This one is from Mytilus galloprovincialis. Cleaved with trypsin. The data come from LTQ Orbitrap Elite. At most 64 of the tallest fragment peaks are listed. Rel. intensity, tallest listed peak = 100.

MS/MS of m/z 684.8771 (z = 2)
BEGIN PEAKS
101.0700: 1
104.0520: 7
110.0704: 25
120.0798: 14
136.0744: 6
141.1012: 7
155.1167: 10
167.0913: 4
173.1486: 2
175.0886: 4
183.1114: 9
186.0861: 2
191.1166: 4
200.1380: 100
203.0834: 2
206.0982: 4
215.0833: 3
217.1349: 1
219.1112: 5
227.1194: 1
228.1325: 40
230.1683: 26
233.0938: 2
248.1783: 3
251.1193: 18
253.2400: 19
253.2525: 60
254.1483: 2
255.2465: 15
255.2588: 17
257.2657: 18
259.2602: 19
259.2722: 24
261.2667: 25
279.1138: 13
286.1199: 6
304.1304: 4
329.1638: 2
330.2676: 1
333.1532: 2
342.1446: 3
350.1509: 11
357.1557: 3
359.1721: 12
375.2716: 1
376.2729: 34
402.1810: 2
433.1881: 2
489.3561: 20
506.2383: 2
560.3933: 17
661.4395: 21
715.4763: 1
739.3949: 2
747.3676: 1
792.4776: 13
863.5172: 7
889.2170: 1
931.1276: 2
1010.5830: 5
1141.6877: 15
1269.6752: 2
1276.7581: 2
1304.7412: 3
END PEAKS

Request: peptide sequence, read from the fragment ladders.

Since the precursor at m/z 684.8771 has charge 2+, its neutral mass is 1367.740 Da.

y series from the C-terminal end, starting value H2O + H+ (19.018):
y1 376.2729: +357.2551 = K(+229.16)
y2 489.3561: +113.0832 = L/I
y3 560.3933: +71.0372 = A
y4 661.4395: +101.0462 = T
y5 792.4776: +131.0381 = M
y6 863.5172: +71.0396 = A
y7 1010.5830: +147.0658 = F
Last y ion to MH+: 358.16 = a gap that this step does not resolve

In the b series, reading runs from the N-terminus and begins at a proton (1.007):
b2 228.1325: +227.1252 = a gap (could be A + R, or L/I + N, or Q + V, in either order)
b3 359.1721: +131.0396 = M
b4 506.2383: +147.0662 = F

What the steps support is [227.1252]MFAMTALK[TMT6plex]; they leave the rest open. L stands for leucine or isoleucine, which have the same mass.

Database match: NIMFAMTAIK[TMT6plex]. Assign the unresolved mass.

227.1252 = NI (calculated 227.127)
The whole peptide comes to 1367.751 Da, against 1367.740 measured.

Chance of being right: 99%
Peak labels: 104.0520 immonium M, 120.0798 immonium F, 175.0886 internal AM-CO, 191.1166 internal FA-CO, 200.1380 a2+, 203.0834 internal AM, 215.0833 internal MT-H2O, 219.1112 internal FA, 228.1325 b2+, 230.1683 whole tag, 233.0938 internal MT, 251.1193 internal MF-CO, 279.1138 internal MF, 286.1199 internal AMT-H2O, 304.1304 internal AMT, 342.1446 b3-NH3+, 350.1509 internal MFA, 359.1721 b3+, 376.2729 y1+, 489.3561 y2+, 506.2383 b4+, 560.3933 y3+, 661.4395 y4+, 792.4776 y5+, 863.5172 y6+, 1010.5830 y7+